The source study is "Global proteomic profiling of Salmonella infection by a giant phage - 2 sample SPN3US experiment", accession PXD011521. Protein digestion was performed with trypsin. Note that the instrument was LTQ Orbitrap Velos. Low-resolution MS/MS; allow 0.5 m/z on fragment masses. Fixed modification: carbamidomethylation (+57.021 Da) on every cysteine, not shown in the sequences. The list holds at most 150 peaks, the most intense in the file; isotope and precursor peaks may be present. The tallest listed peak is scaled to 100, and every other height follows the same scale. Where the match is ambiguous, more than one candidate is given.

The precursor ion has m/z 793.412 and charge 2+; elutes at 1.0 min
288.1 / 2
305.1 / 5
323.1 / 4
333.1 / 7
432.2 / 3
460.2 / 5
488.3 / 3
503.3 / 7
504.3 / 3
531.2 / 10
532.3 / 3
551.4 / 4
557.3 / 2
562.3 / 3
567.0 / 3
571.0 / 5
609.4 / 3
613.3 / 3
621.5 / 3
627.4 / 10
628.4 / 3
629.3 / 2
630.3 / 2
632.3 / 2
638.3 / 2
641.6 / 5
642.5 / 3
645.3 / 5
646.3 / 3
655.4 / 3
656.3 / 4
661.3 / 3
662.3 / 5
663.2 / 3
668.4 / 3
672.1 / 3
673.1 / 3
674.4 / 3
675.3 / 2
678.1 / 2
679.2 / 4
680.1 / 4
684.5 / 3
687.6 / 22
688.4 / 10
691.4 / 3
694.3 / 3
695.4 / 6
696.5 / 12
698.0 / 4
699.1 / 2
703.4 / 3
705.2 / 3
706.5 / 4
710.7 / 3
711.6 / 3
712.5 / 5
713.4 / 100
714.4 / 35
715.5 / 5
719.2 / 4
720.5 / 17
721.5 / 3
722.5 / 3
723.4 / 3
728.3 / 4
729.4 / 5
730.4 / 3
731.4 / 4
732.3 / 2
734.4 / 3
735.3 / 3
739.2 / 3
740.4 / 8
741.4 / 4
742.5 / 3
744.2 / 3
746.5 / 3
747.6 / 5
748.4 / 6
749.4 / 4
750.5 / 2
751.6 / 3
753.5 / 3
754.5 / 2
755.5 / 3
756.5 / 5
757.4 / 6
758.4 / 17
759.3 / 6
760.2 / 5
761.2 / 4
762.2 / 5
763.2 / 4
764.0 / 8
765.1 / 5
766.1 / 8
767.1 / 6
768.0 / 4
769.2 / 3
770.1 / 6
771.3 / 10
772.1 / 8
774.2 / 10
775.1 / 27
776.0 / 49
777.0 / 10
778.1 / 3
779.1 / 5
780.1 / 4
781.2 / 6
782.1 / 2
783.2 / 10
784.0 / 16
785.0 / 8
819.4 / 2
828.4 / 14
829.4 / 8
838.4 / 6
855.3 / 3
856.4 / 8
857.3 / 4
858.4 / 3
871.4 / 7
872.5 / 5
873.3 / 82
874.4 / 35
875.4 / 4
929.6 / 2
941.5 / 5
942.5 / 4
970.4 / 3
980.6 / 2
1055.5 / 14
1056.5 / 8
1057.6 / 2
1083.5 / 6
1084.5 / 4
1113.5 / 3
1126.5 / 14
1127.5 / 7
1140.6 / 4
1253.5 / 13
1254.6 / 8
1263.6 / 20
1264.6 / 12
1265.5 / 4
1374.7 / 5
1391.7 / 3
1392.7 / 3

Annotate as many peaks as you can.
[(333.1, "y(2)"), (713.4, "y(6)"), (828.4, "y(7)"), (941.5, "y(8)"), (1055.5, "y(9)"), (1126.5, "y(10)"), (1263.6, "y(11)"), (1391.7, "y(12)"), (696.5, "y(12)++"), (323.1, "b(3)"), (460.2, "b(4)"), (531.2, "b(5)"), (645.3, "b(6)"), (758.4, "b(7)"), (873.3, "b(8)"), (970.4, "b(9)"), (1083.5, "b(10)"), (1140.6, "b(11)"), (1253.5, "b(12)"), (720.5, "b(13)++"), (695.4, "y(6)-H2O"), (1374.7, "y(12)-NH3"), (305.1, "b(3)-H2O"), (740.4, "b(7)-H2O"), (856.4, "b(8)-NH3"), (432.2, "a(4)"), (627.4, "b(12)++ or b(6)-H2O"), (532.3, "b(5) isotope"), (714.4, "y(6) isotope"), (759.3, "b(7) isotope"), (829.4, "y(7) isotope"), (857.3, "b(8)-NH3 isotope"), (874.4, "b(8) isotope"), (1056.5, "y(9) isotope"), (1084.5, "b(10) isotope"), (1127.5, "y(10) isotope"), (1254.6, "b(12) isotope"), (1264.6, "y(11) isotope"), (1392.7, "y(12) isotope")]

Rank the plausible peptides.
GHQHANLDPLGLWK, 0.99

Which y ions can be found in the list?
y2, y6, y7, y8, y9, y10, y11 and y12.

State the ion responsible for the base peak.
For m/z 713.4, the assignment is y(6): the last 6 residues (PLGLWK), charge 1+.

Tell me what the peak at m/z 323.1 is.
m/z 323.1 is b(3): the first 3 residues (GHQ), charge 1+.

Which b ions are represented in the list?
b3, b4, b5, b6, b7, b8, b9, b10, b11, b12 and b13.